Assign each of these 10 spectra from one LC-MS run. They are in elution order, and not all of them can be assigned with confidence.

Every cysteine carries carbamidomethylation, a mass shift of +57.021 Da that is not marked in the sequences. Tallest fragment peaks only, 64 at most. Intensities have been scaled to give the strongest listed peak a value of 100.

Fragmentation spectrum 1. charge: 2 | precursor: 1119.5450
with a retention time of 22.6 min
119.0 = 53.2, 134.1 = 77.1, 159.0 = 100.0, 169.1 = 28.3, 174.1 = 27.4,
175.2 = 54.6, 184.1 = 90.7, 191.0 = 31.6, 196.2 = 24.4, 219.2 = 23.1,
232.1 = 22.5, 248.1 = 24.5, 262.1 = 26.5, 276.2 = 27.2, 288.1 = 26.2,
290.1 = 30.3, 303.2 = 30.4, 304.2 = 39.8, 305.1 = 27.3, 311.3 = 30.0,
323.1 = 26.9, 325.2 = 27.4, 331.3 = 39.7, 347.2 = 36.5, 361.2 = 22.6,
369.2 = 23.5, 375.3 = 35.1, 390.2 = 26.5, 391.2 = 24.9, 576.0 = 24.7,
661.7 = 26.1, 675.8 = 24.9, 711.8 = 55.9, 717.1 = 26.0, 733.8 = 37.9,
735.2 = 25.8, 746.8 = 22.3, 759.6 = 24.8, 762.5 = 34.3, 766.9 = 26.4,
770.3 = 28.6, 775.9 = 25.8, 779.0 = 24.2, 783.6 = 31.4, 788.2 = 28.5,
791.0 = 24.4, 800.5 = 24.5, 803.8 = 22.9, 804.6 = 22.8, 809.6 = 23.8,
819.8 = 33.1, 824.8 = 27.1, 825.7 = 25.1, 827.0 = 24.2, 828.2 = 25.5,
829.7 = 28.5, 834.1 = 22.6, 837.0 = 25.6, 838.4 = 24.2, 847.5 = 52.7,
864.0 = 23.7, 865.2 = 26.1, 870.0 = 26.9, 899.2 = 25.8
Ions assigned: none made
Best match: no confident match

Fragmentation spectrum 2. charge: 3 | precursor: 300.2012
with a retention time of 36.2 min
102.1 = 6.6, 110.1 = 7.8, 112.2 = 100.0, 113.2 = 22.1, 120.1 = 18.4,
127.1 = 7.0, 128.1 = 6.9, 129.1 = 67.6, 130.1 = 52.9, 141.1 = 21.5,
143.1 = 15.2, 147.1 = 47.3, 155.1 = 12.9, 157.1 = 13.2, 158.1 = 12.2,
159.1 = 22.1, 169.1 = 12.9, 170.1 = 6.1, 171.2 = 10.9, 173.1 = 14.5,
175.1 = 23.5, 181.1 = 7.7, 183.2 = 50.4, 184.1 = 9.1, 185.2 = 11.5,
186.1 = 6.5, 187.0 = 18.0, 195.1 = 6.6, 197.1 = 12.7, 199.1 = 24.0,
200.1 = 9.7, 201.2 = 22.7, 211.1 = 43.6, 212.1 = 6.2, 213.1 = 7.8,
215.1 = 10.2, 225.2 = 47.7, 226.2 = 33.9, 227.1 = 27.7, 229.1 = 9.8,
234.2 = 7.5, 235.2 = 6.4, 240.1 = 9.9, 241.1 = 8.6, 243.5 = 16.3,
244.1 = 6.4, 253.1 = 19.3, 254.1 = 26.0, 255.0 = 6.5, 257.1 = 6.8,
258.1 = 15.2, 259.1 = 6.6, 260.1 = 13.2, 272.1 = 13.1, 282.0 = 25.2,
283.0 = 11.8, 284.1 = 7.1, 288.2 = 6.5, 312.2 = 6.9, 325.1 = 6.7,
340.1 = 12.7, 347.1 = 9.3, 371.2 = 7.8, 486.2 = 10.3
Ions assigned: none made
Best match: unknown

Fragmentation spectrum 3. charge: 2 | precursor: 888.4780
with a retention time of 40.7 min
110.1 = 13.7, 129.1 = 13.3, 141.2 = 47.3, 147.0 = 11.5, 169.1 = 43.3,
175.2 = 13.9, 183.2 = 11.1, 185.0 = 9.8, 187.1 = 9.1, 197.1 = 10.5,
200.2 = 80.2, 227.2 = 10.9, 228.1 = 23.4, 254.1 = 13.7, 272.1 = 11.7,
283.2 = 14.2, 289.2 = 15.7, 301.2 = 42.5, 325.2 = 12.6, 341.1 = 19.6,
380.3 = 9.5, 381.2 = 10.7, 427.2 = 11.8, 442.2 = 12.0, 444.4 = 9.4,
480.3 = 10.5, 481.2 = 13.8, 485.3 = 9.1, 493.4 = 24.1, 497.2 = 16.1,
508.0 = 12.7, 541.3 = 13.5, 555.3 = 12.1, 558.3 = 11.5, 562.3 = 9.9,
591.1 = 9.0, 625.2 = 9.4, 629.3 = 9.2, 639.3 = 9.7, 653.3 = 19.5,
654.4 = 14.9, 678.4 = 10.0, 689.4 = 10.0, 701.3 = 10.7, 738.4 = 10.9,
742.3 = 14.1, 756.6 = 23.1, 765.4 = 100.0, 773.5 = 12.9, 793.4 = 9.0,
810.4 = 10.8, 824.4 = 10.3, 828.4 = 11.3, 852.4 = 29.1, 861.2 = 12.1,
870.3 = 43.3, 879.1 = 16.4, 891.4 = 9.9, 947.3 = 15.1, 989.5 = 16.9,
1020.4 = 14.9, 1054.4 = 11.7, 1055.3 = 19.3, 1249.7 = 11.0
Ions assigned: none made
Best match: unknown

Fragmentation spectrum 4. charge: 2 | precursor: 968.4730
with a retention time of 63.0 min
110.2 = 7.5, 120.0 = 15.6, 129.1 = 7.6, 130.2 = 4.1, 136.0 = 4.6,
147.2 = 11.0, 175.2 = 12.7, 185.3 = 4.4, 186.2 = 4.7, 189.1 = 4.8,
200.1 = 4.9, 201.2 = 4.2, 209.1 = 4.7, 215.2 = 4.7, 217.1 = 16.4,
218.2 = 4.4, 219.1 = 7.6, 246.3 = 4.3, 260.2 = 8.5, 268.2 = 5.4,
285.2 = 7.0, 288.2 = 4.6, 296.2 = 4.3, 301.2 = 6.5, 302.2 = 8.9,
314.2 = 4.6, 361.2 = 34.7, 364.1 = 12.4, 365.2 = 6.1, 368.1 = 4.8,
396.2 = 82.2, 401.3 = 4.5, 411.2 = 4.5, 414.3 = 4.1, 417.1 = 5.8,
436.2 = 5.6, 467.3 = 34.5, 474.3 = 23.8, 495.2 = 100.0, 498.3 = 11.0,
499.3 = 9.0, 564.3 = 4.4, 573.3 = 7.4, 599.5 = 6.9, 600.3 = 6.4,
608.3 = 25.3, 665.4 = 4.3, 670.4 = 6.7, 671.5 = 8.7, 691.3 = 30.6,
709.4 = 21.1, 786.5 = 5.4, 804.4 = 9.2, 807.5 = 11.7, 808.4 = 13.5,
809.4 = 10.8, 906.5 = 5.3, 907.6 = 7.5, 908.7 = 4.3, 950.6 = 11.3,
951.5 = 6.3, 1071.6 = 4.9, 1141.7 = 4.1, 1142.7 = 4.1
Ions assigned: none made
Best match: unknown

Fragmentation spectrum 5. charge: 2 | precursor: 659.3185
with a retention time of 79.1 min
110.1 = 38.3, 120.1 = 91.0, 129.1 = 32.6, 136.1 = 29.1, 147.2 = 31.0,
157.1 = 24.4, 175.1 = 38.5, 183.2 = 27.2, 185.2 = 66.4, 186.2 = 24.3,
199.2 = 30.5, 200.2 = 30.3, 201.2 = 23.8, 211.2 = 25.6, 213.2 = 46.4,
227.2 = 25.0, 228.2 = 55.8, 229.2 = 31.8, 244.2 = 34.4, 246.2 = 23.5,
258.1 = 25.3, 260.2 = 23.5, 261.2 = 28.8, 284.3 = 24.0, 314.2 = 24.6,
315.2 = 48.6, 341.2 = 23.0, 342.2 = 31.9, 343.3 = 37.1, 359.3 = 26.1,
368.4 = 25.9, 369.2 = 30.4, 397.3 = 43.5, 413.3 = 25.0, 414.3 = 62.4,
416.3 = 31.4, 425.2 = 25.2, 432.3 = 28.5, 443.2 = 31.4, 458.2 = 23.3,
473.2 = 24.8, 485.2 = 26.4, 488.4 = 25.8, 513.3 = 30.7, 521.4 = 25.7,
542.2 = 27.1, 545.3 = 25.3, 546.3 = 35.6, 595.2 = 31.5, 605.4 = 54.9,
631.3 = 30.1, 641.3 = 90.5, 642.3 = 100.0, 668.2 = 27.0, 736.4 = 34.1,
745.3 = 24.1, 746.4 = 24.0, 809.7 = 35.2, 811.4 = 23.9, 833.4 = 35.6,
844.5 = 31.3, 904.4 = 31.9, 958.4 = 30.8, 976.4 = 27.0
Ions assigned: none made
Best match: unidentified

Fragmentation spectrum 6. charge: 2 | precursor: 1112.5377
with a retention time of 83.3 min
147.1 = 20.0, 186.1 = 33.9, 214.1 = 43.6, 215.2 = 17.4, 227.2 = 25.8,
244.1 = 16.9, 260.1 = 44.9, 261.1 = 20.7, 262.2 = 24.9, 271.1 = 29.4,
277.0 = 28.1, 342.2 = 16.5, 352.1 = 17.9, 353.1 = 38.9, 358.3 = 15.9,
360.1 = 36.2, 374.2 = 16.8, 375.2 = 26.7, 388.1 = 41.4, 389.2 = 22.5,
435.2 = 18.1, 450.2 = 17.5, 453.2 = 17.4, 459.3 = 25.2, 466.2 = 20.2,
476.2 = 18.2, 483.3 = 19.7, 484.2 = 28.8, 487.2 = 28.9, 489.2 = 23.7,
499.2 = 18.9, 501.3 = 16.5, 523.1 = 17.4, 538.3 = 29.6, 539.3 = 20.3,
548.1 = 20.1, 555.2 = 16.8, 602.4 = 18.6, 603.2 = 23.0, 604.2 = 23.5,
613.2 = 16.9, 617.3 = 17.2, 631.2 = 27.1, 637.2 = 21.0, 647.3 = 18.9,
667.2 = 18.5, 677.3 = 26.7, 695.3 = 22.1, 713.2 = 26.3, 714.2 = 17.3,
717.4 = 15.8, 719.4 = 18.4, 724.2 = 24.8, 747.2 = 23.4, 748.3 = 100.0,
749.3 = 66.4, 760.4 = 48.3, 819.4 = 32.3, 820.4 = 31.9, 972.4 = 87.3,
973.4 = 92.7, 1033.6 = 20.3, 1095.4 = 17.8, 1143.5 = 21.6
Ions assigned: none made
Best match: no reliable match

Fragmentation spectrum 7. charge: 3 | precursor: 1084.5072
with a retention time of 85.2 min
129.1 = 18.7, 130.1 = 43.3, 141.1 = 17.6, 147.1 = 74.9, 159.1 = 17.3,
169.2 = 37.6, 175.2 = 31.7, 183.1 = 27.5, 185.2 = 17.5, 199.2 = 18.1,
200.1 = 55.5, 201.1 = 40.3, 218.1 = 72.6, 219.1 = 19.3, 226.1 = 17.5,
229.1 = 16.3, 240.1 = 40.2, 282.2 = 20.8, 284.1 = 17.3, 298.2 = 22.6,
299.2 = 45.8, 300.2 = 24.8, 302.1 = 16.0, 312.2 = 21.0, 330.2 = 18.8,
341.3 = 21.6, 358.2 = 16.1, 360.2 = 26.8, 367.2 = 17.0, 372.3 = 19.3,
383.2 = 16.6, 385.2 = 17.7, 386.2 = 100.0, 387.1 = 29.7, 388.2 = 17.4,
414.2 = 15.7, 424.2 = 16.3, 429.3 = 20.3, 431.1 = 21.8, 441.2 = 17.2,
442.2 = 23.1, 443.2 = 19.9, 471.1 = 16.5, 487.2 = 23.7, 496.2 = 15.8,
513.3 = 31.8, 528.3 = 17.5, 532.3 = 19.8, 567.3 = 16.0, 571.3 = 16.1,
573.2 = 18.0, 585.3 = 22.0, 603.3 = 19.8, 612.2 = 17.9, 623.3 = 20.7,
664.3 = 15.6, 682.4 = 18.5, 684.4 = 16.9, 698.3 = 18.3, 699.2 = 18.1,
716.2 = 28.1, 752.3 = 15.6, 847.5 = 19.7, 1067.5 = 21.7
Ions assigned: 147.1 -> y1, 218.1 -> y2, 386.2 -> y4, 487.2 -> y5, 603.3 -> b5, 716.2 -> b6, 129.1 -> y1-H2O, 200.1 -> y2-H2O, 698.3 -> b6-H2O, 159.1 -> imm(W), 387.1 -> y4+i
Best match: ATWDEIMVPTTAAAVEADEAHPEVTETPAAQ
Confidence in the match: 0.60

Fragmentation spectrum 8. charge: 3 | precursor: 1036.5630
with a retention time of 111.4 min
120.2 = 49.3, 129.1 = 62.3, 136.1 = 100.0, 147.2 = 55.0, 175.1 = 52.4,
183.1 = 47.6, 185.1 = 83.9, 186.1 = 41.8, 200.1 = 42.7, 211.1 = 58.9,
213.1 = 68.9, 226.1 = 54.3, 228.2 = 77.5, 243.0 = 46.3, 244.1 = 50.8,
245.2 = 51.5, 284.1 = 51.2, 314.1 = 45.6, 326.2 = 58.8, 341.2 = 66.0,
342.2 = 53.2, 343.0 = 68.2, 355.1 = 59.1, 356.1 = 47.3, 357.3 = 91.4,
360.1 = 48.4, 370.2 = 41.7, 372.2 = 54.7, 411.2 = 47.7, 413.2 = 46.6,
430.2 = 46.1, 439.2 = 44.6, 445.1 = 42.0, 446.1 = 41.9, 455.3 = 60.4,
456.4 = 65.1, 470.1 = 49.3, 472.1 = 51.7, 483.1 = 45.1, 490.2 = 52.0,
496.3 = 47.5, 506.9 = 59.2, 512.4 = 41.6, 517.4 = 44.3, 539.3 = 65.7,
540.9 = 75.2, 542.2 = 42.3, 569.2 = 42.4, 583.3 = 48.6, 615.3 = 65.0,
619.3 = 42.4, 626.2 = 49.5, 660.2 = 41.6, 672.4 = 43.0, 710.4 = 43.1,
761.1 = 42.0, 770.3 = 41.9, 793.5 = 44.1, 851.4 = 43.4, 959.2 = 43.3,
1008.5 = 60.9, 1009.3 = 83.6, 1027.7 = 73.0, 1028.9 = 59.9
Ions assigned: none made
Best match: unknown

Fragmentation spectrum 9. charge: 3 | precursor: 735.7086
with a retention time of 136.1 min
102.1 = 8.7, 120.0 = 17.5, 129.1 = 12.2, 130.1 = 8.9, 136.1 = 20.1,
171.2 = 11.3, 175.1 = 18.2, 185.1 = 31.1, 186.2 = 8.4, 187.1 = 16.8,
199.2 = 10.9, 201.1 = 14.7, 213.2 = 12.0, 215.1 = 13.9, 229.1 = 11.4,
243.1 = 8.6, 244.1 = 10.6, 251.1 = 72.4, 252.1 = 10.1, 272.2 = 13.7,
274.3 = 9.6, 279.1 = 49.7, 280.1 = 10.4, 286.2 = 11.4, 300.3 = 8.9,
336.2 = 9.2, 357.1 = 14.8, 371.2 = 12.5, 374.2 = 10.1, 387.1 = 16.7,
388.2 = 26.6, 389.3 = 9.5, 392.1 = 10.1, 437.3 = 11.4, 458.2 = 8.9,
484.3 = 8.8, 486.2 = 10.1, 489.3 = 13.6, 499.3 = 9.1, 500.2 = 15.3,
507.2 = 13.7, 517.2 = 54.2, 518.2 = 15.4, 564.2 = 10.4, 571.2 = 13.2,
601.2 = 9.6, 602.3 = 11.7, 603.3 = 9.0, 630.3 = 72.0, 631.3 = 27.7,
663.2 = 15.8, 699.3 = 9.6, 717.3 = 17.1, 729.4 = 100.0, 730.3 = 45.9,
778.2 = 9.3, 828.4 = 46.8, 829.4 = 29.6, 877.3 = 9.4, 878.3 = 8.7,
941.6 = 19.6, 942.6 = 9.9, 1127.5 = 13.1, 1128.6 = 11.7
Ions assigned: none made
Best match: unidentified

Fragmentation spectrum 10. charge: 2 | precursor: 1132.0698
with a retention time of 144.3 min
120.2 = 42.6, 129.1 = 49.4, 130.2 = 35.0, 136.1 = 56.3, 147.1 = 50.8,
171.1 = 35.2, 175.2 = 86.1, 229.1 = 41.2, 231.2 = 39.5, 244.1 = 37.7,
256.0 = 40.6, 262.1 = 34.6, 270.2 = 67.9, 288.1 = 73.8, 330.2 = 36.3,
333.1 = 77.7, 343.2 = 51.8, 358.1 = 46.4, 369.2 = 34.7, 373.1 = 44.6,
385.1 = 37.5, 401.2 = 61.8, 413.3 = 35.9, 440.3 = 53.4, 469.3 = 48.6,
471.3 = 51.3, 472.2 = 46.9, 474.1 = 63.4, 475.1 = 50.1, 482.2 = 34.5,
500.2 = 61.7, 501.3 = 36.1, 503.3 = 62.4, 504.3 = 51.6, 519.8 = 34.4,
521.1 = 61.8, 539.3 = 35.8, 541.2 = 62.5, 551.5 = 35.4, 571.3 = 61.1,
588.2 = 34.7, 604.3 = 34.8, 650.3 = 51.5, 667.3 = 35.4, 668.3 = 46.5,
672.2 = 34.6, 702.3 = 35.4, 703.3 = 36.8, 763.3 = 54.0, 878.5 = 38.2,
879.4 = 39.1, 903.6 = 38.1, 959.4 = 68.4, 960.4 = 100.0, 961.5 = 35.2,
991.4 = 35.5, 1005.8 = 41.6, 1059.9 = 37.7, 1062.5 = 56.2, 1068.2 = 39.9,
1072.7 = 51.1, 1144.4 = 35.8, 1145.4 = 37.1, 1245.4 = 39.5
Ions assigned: none made
Best match: no confident match

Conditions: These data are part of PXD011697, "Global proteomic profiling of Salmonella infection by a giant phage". The biological source of the sample is Salmonella phage SPN3US. Sample conditions: material: cells; medium: M9CA medium with glucose. Digest: trypsin. Spectrometer: Orbitrap Fusion Lumos. Low-resolution MS/MS; allow 0.5 m/z on fragment masses.